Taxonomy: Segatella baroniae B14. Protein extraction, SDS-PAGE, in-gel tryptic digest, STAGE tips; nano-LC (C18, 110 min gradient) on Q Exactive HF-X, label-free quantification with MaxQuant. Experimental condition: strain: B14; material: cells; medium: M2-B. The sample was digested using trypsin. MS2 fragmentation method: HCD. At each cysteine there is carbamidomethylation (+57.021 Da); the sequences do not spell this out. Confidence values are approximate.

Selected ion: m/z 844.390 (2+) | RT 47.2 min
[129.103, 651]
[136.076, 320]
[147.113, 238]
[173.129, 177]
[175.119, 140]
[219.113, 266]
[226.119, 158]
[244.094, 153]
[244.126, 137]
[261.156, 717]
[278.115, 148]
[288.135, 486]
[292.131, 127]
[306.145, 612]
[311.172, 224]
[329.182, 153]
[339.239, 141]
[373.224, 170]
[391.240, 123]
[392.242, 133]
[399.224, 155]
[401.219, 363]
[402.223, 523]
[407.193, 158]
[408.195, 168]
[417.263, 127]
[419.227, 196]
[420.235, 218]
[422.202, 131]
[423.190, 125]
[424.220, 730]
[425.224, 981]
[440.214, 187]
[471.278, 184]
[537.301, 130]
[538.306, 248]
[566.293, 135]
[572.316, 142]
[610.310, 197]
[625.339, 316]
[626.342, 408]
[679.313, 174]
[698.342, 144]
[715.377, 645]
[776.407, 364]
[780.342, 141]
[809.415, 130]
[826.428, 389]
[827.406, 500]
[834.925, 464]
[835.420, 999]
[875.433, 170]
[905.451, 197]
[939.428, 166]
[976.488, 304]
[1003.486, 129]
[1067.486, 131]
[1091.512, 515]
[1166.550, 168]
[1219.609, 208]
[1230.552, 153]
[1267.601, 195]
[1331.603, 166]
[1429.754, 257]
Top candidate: EGGITYQM(ox)IQQM(ox)EK - 0.90
Mods: oxidation on M8 and oxidation on M12
Intensity explained: 18%
Backbone bonds with an ion: 8 of 13
Source protein: Aminopeptidase (pepC, D8DUW6)
Taxon: Segatella baroniae
Precursor neutral mass: 1686.765 Da
Peak labels:
ion	m/z
y1-H2O	129.103
Imm-Y	136.076
y1	147.113
y10-CH4SO	1267.601
b5-H2O	440.214
y5	679.313
y7-CH4SO	875.433
y9-CH4SO	1166.550
y7	939.428
y10	1331.603
b3	244.094
y9	1230.552
y8	1067.486
y8-CH4SO	1003.486
y3	423.190